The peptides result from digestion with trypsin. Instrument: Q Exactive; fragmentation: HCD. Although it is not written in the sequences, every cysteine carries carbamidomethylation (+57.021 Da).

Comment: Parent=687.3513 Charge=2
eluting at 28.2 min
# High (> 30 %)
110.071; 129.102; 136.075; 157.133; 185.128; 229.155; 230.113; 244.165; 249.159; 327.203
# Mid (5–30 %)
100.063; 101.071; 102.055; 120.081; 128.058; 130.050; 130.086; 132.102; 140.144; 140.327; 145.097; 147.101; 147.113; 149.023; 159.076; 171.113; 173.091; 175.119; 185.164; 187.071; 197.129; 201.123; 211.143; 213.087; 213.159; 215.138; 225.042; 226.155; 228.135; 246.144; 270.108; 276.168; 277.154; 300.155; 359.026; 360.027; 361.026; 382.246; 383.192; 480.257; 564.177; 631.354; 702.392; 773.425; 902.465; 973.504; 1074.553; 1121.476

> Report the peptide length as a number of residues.
A total of 13 residues.

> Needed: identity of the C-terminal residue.
The residue is arginine (R).

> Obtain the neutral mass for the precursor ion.
Mass (neutral) 1372.688 Da, computed as (m/z − 1.00728) × 2.

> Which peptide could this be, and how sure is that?
#1 DALTAEAAQQVTR [almost certain, 99%]

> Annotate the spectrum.
101.071: imm Q, 102.055: imm E, 159.076: a2, 175.119: y1, 187.071: b2, 276.168: y2, 300.155: b3, 383.192: b4-H2O, 631.354: y5, 702.392: y6, 773.425: y7, 902.465: y8, 973.504: y9, 1074.553: y10

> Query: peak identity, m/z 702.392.
The peak at m/z 702.392 is assigned to y6, which represents the last 6 residues (AQQVTR), charge 1+.

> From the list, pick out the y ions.
y1, y2, y5, y6, y7, y8, y9 and y10.